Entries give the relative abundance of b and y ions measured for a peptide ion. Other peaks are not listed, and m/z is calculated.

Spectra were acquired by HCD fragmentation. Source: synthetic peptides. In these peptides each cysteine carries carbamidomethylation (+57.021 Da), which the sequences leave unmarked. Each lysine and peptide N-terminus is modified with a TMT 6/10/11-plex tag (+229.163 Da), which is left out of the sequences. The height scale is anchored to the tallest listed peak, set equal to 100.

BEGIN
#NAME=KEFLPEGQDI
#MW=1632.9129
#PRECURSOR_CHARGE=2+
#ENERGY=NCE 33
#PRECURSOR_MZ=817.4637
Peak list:
1. 132.10|3% <y1+>
2. 247.13|5% <y2+>
3. 375.19|3% <y3+>
4. 432.21|2% <y4+>
5. 537.34|9% <b5++>
6. 587.43|6% <b1+>
7. 601.86|50% <b6++>
8. 630.37|19% <b7++>
9. 658.30|42% <y6+>
10. 694.40|38% <b8++>
11. 716.47|11% <b2+>
12. 751.92|100% <b9++>
13. 771.39|4% <y7+>
14. 863.54|24% <b3+>
15. 976.62|47% <b4+>
16. 1202.72|7% <b6+>
17. 1259.74|4% <b7+>
END

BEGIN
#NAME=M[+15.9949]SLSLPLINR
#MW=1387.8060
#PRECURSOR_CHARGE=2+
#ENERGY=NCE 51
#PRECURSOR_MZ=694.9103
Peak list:
1. 175.12|100% <y1+>
2. 289.16|19% <y2+>
3. 402.25|13% <y3+>
4. 464.24|7% <b2+>
5. 515.33|5% <y4+>
6. 577.32|7% <b3+>
7. 612.38|34% <y5+>
8. 664.35|16% <b4+>
9. 725.47|13% <y6+>
10. 777.44|5% <b5+>
11. 812.50|9% <y7+>
12. 925.58|27% <y8+>
13. 1012.61|11% <y9+>
END

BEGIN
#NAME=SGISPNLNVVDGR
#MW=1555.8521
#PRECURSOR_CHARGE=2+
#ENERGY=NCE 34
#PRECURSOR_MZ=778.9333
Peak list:
1. 175.12|7% <y1+>
2. 232.14|100% <y2+>
3. 317.20|27% <b1+>
4. 347.17|5% <y3+>
5. 374.22|14% <b2+>
6. 446.24|4% <y4+>
7. 487.31|26% <b3+>
8. 545.30|3% <y5+>
9. 574.34|28% <b4+>
10. 659.35|3% <y6+>
11. 772.43|2% <y7+>
12. 785.44|14% <b6+>
13. 886.47|1% <y8+>
14. 898.52|6% <b7+>
15. 983.53|15% <y9+>
16. 1012.56|10% <b8+>
17. 1070.56|14% <y10+>
18. 1111.63|6% <b9+>
19. 1183.64|2% <y11+>
20. 1210.70|3% <b10+>
21. 1240.66|8% <y12+>
22. 1325.73|17% <b11+>
23. 1382.75|4% <b12+>
END

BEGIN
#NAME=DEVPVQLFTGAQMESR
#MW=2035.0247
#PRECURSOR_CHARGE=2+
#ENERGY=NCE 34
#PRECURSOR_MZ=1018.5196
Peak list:
1. 175.12|9% <y1+>
2. 262.15|18% <y2+>
3. 345.20|28% <b1+>
4. 391.19|2% <y3+>
5. 474.24|100% <b2+>
6. 522.23|3% <y4+>
7. 573.31|78% <b3+>
8. 650.29|2% <y5+>
9. 670.36|5% <b4+>
10. 721.33|2% <y6+>
11. 769.43|8% <b5+>
12. 778.35|6% <y7+>
13. 879.40|5% <y8+>
14. 897.49|9% <b6+>
15. 1026.47|8% <y9+>
16. 1139.55|5% <y10+>
17. 1157.64|2% <b8+>
18. 1267.61|4% <y11+>
19. 1366.68|1% <y12+>
20. 1463.73|25% <y13+>
21. 1562.80|2% <y14+>
22. 1691.84|1% <y15+>
END